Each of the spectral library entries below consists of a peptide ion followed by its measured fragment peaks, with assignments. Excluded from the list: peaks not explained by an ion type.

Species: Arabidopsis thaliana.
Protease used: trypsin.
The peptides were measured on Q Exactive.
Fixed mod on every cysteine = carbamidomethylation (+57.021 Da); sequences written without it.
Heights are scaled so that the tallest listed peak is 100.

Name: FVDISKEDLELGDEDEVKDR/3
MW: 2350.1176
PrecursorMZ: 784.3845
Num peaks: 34
120.082 100 imm. F
173.129 67 IS-CO internal
175.120 45 y1
201.125 37 IS internal
216.136 8 SK internal
219.151 99 a2
247.146 23 b2
273.123 7 y2-NH3
362.172 51 b3
418.241 7 y3
503.232 7 y8 2+
517.311 17 y4
531.741 15 y9 2+
588.285 22 y10 2+
646.354 23 y5
702.335 8 y18 3+
761.388 30 y6
831.386 7 y14 2+
890.424 21 y7
895.433 7 y15 2+
930.441 19 y16-NH3 2+
934.455 21 b8
938.948 20 y16 2+
939.452 29 y16 2+ 13C
987.455 7 y8-H2O
1005.452 19 y8
1044.486 8 y18-NH3 2+
1045.457 25 y9-NH3
1047.524 15 b9
1053.004 35 y18 2+
1062.476 92 y9
1175.557 42 y10
1176.576 33 b10
1304.592 19 y11
Conf.: very strong, 99%

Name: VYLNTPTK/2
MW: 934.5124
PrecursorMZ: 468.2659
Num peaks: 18
129.103 30 y1-H2O
130.087 19 y1-NH3
136.077 100 imm. Y
147.114 28 y1
199.109 3 TP internal
216.099 3 NT internal
235.145 52 a2
248.161 6 y2
263.140 13 b2
327.204 6 y3-H2O
345.215 49 y3
428.255 3 y4-H2O
446.269 19 y4
543.284 3 y5-NH3
560.308 15 y5
655.381 7 y6-H2O
673.392 57 y6
836.455 32 y7
Conf.: very strong, 99%

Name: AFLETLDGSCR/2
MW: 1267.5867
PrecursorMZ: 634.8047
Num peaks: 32
120.082 71 imm. F
175.120 14 y1
187.145 6 TL-CO internal
191.119 80 a2
197.130 4 TL-H2O internal
215.140 19 TL internal
219.114 81 b2
233.166 11 FL-CO internal
243.135 22 LE internal
261.160 7 FL internal
318.122 5 y2-NH3
326.173 10 LET-H2O internal
332.199 18 b3
335.150 7 y2
344.184 8 LET internal
390.203 4 FLE internal
422.186 4 y3
462.180 4 y4-NH3
479.206 90 y4
516.746 3 y9-H2O 2+
544.277 4 b5-H2O
577.207 5 y5-NH3
594.234 60 y5
707.318 46 y6
790.352 5 y7-H2O
791.345 4 y7-NH3
808.367 100 y7
829.411 4 b8-H2O
919.400 22 y8-H2O
937.410 76 y8
1032.477 6 y9-H2O
1050.495 47 y9
Conf.: very strong, 99%